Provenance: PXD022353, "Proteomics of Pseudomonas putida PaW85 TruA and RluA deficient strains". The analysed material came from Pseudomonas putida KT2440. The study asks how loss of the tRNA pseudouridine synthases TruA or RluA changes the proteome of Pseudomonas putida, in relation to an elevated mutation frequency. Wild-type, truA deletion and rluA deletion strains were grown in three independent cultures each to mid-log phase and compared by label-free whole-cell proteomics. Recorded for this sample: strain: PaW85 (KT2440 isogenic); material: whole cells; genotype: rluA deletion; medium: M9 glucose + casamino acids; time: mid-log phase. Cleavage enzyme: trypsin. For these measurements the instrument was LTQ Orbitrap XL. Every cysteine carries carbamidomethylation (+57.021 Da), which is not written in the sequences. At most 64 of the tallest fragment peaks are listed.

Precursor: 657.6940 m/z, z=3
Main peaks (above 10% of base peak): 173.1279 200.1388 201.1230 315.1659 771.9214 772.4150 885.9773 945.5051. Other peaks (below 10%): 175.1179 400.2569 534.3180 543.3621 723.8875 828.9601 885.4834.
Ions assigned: 175.1179: y1 +R, 543.3621: y5, 534.3180: y10^2, 723.8875: y13^2 +SYQ(deam), 772.4150: y14^2 +P, 828.9601: y15^2 +I, 885.9773: y16^2 +N, 201.1230: b2 +TV, 315.1659: b3 +N, 173.1279: a2
Peptide: TVNIPSYQ(deam)VRPGDVVAVR
Certainty: leaning
Neutral mass: 1970.060 Da